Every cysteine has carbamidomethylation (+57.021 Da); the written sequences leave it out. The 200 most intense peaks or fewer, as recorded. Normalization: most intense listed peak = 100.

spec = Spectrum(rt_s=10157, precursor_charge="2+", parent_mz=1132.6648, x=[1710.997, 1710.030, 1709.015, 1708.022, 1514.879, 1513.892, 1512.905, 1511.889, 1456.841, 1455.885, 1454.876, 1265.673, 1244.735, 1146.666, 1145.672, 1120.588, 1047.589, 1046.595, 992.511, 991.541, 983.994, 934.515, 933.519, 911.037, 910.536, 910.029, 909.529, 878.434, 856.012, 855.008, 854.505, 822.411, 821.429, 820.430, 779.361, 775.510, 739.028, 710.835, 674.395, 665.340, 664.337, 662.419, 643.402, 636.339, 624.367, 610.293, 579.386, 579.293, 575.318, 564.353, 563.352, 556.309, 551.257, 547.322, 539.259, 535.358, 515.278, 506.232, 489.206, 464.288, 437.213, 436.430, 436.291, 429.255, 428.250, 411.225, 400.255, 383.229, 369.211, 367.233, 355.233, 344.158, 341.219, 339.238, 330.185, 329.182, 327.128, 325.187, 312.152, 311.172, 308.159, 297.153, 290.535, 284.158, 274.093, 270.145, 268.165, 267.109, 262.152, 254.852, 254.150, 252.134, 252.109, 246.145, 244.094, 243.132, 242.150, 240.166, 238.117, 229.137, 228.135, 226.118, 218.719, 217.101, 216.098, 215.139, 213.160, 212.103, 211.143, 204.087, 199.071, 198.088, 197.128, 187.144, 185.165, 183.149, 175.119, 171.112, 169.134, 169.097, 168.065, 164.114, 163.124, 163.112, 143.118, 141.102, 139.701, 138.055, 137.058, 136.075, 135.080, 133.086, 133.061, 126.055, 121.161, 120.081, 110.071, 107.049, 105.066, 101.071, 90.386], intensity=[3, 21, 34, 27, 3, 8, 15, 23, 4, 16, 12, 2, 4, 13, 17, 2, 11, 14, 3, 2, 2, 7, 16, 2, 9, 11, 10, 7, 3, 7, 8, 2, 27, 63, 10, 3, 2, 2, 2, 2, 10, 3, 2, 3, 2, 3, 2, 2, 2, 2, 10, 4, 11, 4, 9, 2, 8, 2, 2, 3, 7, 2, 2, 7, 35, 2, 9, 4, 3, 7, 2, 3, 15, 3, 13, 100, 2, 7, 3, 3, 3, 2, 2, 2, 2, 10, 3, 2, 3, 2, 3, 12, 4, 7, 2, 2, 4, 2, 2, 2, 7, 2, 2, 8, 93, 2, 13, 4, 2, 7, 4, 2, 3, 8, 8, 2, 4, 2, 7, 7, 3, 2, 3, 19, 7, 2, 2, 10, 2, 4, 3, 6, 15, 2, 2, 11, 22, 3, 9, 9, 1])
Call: SQLVQPVGPLVVLLPLAGGYSR at M+1 (very likely, 90%)
Modified residues: none | Molecular formula: C105H175N27O28 | Bonds covered: 15 of 21 | From protein: Proprotein convertase subtilisin/kexin type 9 (PCSK9, Q8NBP7) | Precursor neutral mass: 2263.315 Da (M+1 peak) | Order not fixed by the main ion series: S1-Q2, P6-V7, P9-L10, P15-L16, G18-Y20
Assignments: 101.07: Imm-Q, 136.08: Imm-Y, 169.13: internal-PV-CO, 175.12: y1, 183.15: internal-PL-CO, 185.17: internal-LV-CO, 197.13: internal-PV, 198.09: b2-H2O, 199.07: b2-NH3, 211.14: internal-PL, 213.16: internal-LV, 216.10: b2, 217.10: b2 13C, 226.12: internal-QP, 228.14: internal-VQ, 229.14: internal-VQ 13C, 242.15: internal-QL, 254.15: internal-PVG, 262.15: y2, 268.17: internal-GPL, 311.17: b3-H2O, 312.15: b3-NH3, 325.19: internal-VQP, 329.18: b3, 330.19: b3 13C, 341.22: internal-QLV, 367.23: internal-VGPL, 400.26: a4, 411.23: b4-NH3, 428.25: b4, 429.26: b4 13C, 464.29: internal-PVGPL, 539.26: y5, 556.31: b5, 563.35: internal-PVGPLV, 564.35: internal-PVGPLV 13C, 610.29: y6, 636.34: b6-NH3, 820.43: y8, 821.43: y8 13C, 854.51: y17^2+, 855.01: y17^2+ 13C, 909.53: y18-H2O^2+, 910.03: y18-H2O^2+ 13C, 910.54: y18-H2O^2+ 13C2, 911.04: y18-H2O^2+ 13C3, 933.52: y9, 934.52: y9 13C, 1046.60: y10, 1145.67: y11, 1146.67: y11 13C, 1244.74: y12, 1454.88: y14, 1455.89: y14 13C, 1511.89: y15, 1512.91: y15 13C, 1708.02: y17, 1709.02: y17 13C, 1710.03: y17 13C2

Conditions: Taxon: Homo sapiens. For digestion, trypsin was used. These are HCD spectra.